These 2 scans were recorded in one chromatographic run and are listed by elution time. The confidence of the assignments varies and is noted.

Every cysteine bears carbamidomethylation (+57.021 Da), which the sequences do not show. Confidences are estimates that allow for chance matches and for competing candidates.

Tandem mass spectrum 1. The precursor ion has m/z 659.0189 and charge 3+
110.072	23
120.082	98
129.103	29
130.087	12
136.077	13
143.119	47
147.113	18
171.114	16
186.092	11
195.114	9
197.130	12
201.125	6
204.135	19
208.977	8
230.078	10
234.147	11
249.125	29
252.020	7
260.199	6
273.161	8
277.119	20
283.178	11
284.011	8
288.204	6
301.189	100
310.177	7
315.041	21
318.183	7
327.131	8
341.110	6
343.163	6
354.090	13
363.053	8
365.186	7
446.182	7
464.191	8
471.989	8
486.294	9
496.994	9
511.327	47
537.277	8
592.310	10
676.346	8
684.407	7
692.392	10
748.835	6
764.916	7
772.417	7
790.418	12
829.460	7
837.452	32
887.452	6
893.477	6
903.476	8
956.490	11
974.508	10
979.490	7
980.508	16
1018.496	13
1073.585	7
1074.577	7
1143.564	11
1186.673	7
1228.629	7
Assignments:
147.113 → y1 +K
204.135 → y2 +G
301.189 → y3 +P
511.327 → y5 +PL
837.452 → y8 +PND
974.508 → y9 +H
1073.585 → y10 +V
1186.673 → y11 +I
764.916 → y14^2+ +NN(+0.98)I
171.114 → b2 +GI
318.183 → b3 +F
129.103 → y1-H2O
130.087 → y1-NH3
283.178 → y3-H2O
143.119 → a2
230.078 → int(NN(+0.98))
249.125 → int(FE-CO)
277.119 → int(FE)
327.131 → int(PND)
343.163 → int(NN(+0.98)I)
464.191 → int(HPND)
110.072 → Imm-H
120.082 → Imm-F
Rank 1: GIFENN(+0.98)IIVHPNDPLPGK
Confidence: low
Close rivals: GIFEN(+0.98)NIIVHPNDPLPGK (low)
The doubt is over which residue is modified.
Protein: Zinc finger and BTB domain-containing protein 39 (ZBTB39, O15060)

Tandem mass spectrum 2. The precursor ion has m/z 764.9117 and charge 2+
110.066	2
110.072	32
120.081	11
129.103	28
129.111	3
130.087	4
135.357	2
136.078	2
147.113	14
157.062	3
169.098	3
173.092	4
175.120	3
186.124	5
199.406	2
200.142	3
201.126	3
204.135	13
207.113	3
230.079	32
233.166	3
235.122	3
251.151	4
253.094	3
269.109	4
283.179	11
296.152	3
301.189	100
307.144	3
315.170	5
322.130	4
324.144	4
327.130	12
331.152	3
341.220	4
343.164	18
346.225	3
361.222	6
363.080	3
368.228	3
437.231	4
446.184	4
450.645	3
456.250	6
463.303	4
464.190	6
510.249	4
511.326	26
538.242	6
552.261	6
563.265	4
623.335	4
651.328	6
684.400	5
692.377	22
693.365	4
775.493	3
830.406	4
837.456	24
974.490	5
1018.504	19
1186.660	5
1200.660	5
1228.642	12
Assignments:
147.113 → y1 +K
204.135 → y2 +G
301.189 → y3 +P
511.326 → y5 +PL
837.456 → y8 +PND
1186.660 → y11 +IVH
230.079 → b2 +N(+0.98)N
343.164 → b3 +I
456.250 → b4 +I
692.377 → b6 +VH
1018.504 → b9 +PND
1228.642 → b11 +PL
129.103 → y1-H2O
130.087 → y1-NH3
186.124 → y2-H2O
283.179 → y3-H2O
315.170 → a3
235.122 → int(HP)
327.130 → int(PND)
341.220 → int(NII)
463.303 → int(IIVH)
464.190 → int(HPND)
110.072 → Imm-H
Rank 1: N(+0.98)NIIVHPNDPLPGK
Confidence: moderate
Close rivals: NN(+0.98)IIVHPNDPLPGK (very low)
The doubt is over which residue is modified.
Protein: Zinc finger and BTB domain-containing protein 39 (ZBTB39, O15060)

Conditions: The sample was obtained from Homo sapiens. For these spectra the fragmentation method was HCD.